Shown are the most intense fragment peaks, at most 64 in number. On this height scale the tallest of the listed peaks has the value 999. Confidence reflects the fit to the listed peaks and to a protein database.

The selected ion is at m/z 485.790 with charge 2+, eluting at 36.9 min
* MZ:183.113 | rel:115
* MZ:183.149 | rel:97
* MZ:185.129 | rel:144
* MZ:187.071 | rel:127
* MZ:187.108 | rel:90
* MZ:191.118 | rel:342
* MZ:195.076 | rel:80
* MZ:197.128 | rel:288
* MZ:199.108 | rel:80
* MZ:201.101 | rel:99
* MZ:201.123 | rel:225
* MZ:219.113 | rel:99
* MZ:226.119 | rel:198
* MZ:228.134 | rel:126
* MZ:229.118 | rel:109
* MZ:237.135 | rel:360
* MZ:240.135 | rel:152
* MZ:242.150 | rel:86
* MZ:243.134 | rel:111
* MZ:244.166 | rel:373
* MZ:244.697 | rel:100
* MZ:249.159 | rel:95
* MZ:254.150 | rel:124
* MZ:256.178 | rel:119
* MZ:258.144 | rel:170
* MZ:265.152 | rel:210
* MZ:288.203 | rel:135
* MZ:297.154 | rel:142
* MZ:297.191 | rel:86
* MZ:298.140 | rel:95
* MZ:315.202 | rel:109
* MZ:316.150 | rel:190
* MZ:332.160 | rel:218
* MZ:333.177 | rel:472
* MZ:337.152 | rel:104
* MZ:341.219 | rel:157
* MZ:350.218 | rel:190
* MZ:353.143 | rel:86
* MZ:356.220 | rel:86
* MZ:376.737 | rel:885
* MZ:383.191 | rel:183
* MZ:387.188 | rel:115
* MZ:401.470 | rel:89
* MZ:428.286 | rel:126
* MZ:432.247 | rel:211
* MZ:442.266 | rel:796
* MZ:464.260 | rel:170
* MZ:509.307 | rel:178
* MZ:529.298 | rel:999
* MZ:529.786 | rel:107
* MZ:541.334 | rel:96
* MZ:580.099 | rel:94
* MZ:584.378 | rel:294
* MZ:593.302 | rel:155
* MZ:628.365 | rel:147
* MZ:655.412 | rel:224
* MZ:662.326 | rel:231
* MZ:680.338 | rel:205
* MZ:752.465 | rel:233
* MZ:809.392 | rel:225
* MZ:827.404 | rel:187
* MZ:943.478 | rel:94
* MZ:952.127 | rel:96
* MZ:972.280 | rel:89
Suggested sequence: FAPAGVLAPK
Confidence: almost certain
PTMs: none
Theoretical neutral mass: 969.5648 Da
Cleavages seen: 6 of 9
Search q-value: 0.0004
Taxon: Chlorobaculum tepidum
Measured neutral mass: 969.565 Da
Order taken from the database: F1-A2, G5-V6, P9-K10
Assignments:
* MZ:183.113 | rel:115 | id:?
* MZ:183.149 | rel:97 | id:?
* MZ:185.129 | rel:144 | id:?
* MZ:187.071 | rel:127 | id:?
* MZ:187.108 | rel:90 | id:?
* MZ:191.118 | rel:342 | id:a2
* MZ:195.076 | rel:80 | id:?
* MZ:197.128 | rel:288 | id:?
* MZ:199.108 | rel:80 | id:?
* MZ:201.101 | rel:99 | id:b2-H2O
* MZ:201.123 | rel:225 | id:?
* MZ:219.113 | rel:99 | id:b2
* MZ:226.119 | rel:198 | id:int PAG
* MZ:228.134 | rel:126 | id:int AGV
* MZ:229.118 | rel:109 | id:?
* MZ:237.135 | rel:360 | id:?
* MZ:240.135 | rel:152 | id:int APA
* MZ:242.150 | rel:86 | id:?
* MZ:243.134 | rel:111 | id:?
* MZ:244.166 | rel:373 | id:y2
* MZ:244.697 | rel:100 | id:?
* MZ:249.159 | rel:95 | id:?
* MZ:254.150 | rel:124 | id:?
* MZ:256.178 | rel:119 | id:?
* MZ:258.144 | rel:170 | id:?
* MZ:265.152 | rel:210 | id:?
* MZ:288.203 | rel:135 | id:?
* MZ:297.154 | rel:142 | id:int APAG
* MZ:297.191 | rel:86 | id:y3-H2O
* MZ:298.140 | rel:95 | id:?
* MZ:315.202 | rel:109 | id:y3
* MZ:316.150 | rel:190 | id:?
* MZ:332.160 | rel:218 | id:?
* MZ:333.177 | rel:472 | id:?
* MZ:337.152 | rel:104 | id:?
* MZ:341.219 | rel:157 | id:int AGVL
* MZ:350.218 | rel:190 | id:?
* MZ:353.143 | rel:86 | id:?
* MZ:356.220 | rel:86 | id:?
* MZ:376.737 | rel:885 | id:y8++
* MZ:383.191 | rel:183 | id:?
* MZ:387.188 | rel:115 | id:?
* MZ:401.470 | rel:89 | id:?
* MZ:428.286 | rel:126 | id:y4
* MZ:432.247 | rel:211 | id:?
* MZ:442.266 | rel:796 | id:?
* MZ:464.260 | rel:170 | id:?
* MZ:509.307 | rel:178 | id:int PAGVLA
* MZ:529.298 | rel:999 | id:?
* MZ:529.786 | rel:107 | id:?
* MZ:541.334 | rel:96 | id:?
* MZ:580.099 | rel:94 | id:?
* MZ:584.378 | rel:294 | id:y6
* MZ:593.302 | rel:155 | id:?
* MZ:628.365 | rel:147 | id:?
* MZ:655.412 | rel:224 | id:y7
* MZ:662.326 | rel:231 | id:?
* MZ:680.338 | rel:205 | id:?
* MZ:752.465 | rel:233 | id:y8
* MZ:809.392 | rel:225 | id:?
* MZ:827.404 | rel:187 | id:?
* MZ:943.478 | rel:94 | id:?
* MZ:952.127 | rel:96 | id:?
* MZ:972.280 | rel:89 | id:?

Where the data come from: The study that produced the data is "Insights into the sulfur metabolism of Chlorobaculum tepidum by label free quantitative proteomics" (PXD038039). Derived from Chlorobaculum tepidum TLS. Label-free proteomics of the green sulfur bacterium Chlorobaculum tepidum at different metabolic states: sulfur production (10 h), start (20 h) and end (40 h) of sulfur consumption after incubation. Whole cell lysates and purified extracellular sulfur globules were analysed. The sample: material: extracellular sulfur globules; time: 40 hours post incubation. Digest: trypsin. How were the ions fragmented? By HCD.